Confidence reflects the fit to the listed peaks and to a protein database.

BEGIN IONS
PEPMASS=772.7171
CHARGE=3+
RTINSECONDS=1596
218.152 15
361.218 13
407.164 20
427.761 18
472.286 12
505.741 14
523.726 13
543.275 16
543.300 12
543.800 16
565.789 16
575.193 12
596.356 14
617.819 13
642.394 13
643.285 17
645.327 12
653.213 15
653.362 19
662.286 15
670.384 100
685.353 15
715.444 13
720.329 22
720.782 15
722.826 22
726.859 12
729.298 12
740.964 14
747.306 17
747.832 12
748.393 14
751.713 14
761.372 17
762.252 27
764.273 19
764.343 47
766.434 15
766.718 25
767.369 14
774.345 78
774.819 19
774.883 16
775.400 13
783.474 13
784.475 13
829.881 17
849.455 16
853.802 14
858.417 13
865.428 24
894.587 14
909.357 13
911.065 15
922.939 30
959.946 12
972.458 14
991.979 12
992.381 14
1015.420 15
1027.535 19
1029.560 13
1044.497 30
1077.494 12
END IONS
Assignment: KTEIYETYGM[Oxidation]TETITHIAAK - about even
Peaks accounted for: 922.94 y16(2+); 766.72 p-H2O(3+); 865.43 b7; 722.83 b12-H2O(2+); 427.76 y8(2+); 829.88 b14-H2O(2+); 218.15 y2; 505.74 b8-H2O(2+)

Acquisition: The sample under study is from Flavobacterium sp. F52. Recorded for this sample: strain: DSM2064 (UW101); material: whole cells; medium: minimal A medium with xyloglucan. Proteins were proteolysed with trypsin. The instrument used was Orbitrap Fusion.